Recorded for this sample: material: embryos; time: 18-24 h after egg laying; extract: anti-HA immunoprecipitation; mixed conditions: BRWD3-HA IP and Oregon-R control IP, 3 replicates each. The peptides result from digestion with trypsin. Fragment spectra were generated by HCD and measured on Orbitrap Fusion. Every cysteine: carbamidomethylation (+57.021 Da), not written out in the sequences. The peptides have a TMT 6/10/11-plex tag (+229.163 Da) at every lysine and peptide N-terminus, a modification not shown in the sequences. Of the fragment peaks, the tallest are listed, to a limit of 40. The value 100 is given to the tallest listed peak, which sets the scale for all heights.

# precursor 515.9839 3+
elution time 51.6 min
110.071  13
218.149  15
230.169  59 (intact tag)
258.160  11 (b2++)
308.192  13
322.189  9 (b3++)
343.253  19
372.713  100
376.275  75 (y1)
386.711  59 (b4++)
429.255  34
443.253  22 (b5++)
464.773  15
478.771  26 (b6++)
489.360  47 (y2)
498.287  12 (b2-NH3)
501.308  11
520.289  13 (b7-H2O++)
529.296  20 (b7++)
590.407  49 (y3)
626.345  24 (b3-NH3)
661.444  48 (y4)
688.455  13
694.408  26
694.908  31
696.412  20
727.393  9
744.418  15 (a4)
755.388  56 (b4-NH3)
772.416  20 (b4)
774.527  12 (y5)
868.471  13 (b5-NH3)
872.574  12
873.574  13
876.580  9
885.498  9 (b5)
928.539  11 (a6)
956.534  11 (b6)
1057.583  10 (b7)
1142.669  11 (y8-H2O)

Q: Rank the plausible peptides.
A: REQELATLK [0.99]

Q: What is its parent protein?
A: Myosin heavy chain, non-muscle (zip, Q99323), residues 1256 to 1264 (not unique: other genes encoding it, 1).

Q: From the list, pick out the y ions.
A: y1, y2, y3, y4 and y5.